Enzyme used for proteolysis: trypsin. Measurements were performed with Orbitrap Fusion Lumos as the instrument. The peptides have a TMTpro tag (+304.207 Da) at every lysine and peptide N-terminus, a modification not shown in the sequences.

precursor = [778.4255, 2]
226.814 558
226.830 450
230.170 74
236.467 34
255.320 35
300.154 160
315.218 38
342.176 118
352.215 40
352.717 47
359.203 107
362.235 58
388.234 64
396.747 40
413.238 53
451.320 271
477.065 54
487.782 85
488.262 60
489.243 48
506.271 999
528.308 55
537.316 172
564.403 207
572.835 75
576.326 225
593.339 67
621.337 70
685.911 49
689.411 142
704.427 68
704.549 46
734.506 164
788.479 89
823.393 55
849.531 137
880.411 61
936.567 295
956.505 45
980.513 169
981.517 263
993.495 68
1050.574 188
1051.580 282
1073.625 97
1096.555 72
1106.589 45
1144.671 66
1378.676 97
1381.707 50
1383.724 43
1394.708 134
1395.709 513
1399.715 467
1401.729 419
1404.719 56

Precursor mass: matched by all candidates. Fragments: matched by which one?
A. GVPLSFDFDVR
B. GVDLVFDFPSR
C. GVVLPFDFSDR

Final answer: B, GVDLVFDFPSR. Matched b and y ions by option: 2 for A, 9 for B and 2 for C.

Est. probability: 99%
Fragment assignments:
y3-NH3	342.176
y3	359.203
b1	362.235
y4-H2O	488.262
y4-NH3	489.243
y4	506.271
b3	576.326
b4	689.411
b5	788.479
y8	980.513
b7	1050.574
b10	1381.707